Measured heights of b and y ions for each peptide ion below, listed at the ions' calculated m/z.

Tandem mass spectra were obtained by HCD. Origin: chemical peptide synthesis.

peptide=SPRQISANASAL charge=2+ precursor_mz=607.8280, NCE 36
132.102 49 y1
203.139 52 y2
290.171 7 y3
335.188 15 b6^2+
341.193 13 b3
361.208 2 y4
370.706 11 b7^2+
427.728 37 b8^2+
463.246 44 b9^2+
469.252 23 b4
475.251 7 y5
506.762 5 b10^2+
542.281 2 b11^2+
564.312 5 y11^2+
582.336 65 b5
669.368 51 b6
740.405 100 b7
854.448 90 b8
925.485 43 b9
1012.517 43 b10
1030.564 2 y10
1083.554 17 b11

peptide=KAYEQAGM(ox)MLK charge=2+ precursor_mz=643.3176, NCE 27
147.113 60 y1
200.139 20 b2
448.203 40 b8^2+
595.294 20 y5
666.331 40 y6
794.390 40 y7
895.398 40 b8
923.432 40 y8
1026.438 40 b9
1086.496 100 y9
1139.522 40 b10
1157.533 100 y10

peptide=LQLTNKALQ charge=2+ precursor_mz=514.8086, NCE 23
147.076 26 y1
242.150 73 b2
260.160 8 y2
355.234 11 b3
458.267 9 y8^2+
573.336 6 y5
674.383 32 y6
698.420 4 b6
769.457 12 b7
787.467 100 y7
882.541 33 b8

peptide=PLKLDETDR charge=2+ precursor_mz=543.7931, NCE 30
175.119 29 y1
211.144 33 b2
339.239 16 b3
391.194 8 y3
438.725 80 y7^2+
452.323 12 b4
495.267 28 y8^2+
520.236 21 y4
567.350 6 b5
635.263 54 y5
748.347 100 y6
876.442 85 y7
912.467 4 b8
989.526 20 y8

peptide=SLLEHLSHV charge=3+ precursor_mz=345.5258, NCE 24
118.086 4 y1
201.123 13 b2
255.145 5 y2
296.664 50 y5^2+
342.177 12 y3
361.185 18 y6^2+
417.727 100 y7^2+
455.261 12 y4
474.269 21 y8^2+
580.309 2 b5
592.320 27 y5
693.393 1 b6
721.363 12 y6
834.447 2 y7

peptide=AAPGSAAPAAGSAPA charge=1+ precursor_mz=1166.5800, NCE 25
258.145 3 y3
384.188 13 b5
455.225 8 b6
526.262 28 b7
623.315 6 b8
641.325 100 y8
694.352 13 b9
712.362 19 y9
783.400 4 y10
870.432 2 y11
909.442 95 b12
980.480 2 b13
1024.506 92 y13
1077.532 13 b14

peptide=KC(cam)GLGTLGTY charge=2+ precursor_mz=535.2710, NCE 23
182.081 100 y1
283.129 42 y2
289.133 6 b2
340.150 23 y3
346.154 2 b3
365.699 2 b7^2+
394.210 8 b8^2+
444.734 35 b9^2+
453.234 10 y4
459.238 16 b4
516.260 6 b5
554.282 2 y5
611.304 8 y6
617.308 24 b6
724.388 2 y7
730.392 68 b7
781.409 5 y8
787.413 60 b8
888.461 91 b9

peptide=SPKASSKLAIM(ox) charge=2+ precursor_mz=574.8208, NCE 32
166.053 100 y1
185.092 33 b2
279.137 45 y2
313.187 27 b3
343.695 3 b7^2+
350.174 11 y3
384.224 39 b4
400.237 12 b8^2+
435.756 29 b9^2+
463.258 9 y4
471.256 9 b5
482.778 64 y9^2+
492.298 25 b10^2+
531.305 36 y10^2+
591.353 5 y5
678.385 12 y6
686.383 21 b7
765.417 50 y7
836.455 70 y8
870.504 32 b9
964.550 29 y9
983.588 16 b10

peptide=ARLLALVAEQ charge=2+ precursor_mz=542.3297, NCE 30
147.076 100 y1
276.119 15 y2
319.721 3 b6^2+
347.156 15 y3
369.255 13 b7^2+
404.774 5 b8^2+
446.225 11 y4
454.314 6 b4
525.351 11 b5
638.435 53 b6
737.503 90 b7
808.540 79 b8
937.583 84 b9

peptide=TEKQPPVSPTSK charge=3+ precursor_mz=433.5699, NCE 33
147.113 10 y1
216.626 16 y4^2+
231.098 18 b2
234.145 37 y2
244.129 3 b4^2+
260.142 6 y5^2+
292.656 29 b5^2+
335.193 24 y3
341.182 22 b6^2+
358.203 13 y7^2+
359.193 13 b3
390.716 3 b7^2+
406.729 21 y8^2+
432.245 80 y4
434.232 3 b8^2+
487.251 65 b4
519.277 100 y5
534.806 2 y10^2+
584.304 44 b5
618.346 33 y6
715.398 46 y7
780.425 3 b7
812.451 30 y8

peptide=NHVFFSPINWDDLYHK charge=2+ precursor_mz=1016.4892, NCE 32
147.113 3 y1
252.109 100 b2
284.172 15 y2
351.178 70 b3
447.235 8 y3
498.246 18 b4
560.319 8 y4
645.314 7 b5
675.346 8 y5
732.346 10 b6
790.373 4 y6
942.483 2 b8
976.452 6 y7
1090.495 7 y8
1203.579 2 y9
1242.605 2 b10
1300.632 26 y10
1387.664 18 y11
1472.659 2 b12
1534.733 14 y12
1585.743 2 b13
1681.801 25 y13
1780.869 10 y14

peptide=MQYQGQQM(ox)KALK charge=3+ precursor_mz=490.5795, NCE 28
147.113 15 y1
260.106 36 b2
260.197 8 y2
331.234 5 y3
423.170 4 b3
459.329 4 y4
460.255 19 y8^2+
524.284 16 y9^2+
551.228 2 b4
605.816 100 y10^2+
669.845 28 y11^2+
734.423 8 y6
862.482 2 y7
919.503 25 y8
1047.562 3 y9

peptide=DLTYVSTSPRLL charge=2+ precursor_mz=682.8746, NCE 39
132.102 3 y1
229.118 43 b2
245.186 4 y2
330.166 27 b3
401.287 2 y3
493.229 2 b4
498.340 23 y4
585.372 18 y5
686.420 22 y6
773.452 100 y7
872.520 60 y8
1035.583 27 y9
1136.631 12 y10